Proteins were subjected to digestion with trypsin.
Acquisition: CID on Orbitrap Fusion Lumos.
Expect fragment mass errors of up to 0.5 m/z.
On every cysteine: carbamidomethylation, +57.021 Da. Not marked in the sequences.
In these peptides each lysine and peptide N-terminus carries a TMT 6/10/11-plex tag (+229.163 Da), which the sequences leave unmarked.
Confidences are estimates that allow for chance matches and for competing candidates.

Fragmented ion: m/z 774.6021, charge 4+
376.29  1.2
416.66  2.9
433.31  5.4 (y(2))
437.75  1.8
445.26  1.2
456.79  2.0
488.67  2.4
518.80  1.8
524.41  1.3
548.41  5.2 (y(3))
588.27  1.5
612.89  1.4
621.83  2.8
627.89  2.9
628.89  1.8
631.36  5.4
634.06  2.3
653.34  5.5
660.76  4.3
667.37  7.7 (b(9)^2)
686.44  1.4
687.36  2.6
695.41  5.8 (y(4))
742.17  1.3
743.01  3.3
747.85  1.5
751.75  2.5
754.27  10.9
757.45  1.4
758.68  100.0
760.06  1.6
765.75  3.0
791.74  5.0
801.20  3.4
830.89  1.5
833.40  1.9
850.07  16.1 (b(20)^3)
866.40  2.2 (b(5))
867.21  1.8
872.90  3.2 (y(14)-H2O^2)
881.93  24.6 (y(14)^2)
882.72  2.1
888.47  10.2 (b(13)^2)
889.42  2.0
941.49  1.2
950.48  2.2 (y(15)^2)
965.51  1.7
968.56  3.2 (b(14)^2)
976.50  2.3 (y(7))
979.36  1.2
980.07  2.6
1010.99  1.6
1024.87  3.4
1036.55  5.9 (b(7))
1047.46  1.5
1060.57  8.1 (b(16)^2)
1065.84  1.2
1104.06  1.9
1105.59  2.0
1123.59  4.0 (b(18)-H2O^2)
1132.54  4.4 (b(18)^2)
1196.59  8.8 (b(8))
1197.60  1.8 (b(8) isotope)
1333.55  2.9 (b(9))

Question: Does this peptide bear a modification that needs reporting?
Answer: Yes, specifically oxidation on M20.

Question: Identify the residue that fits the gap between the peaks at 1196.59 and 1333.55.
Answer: The residue mass of histidine (H) is 137.06, which matches the gap of 136.96.

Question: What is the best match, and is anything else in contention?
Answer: NNFTCVACHPTEDCIASGHM[+15.9949]DGK
Estimated confidence: 99%

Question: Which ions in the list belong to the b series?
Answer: b5, b7, b8, b9, b13, b14, b16, b18 and b20.

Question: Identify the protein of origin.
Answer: WD repeat-containing protein 75 (WDR75, Q8IWA0), residues 204 to 226.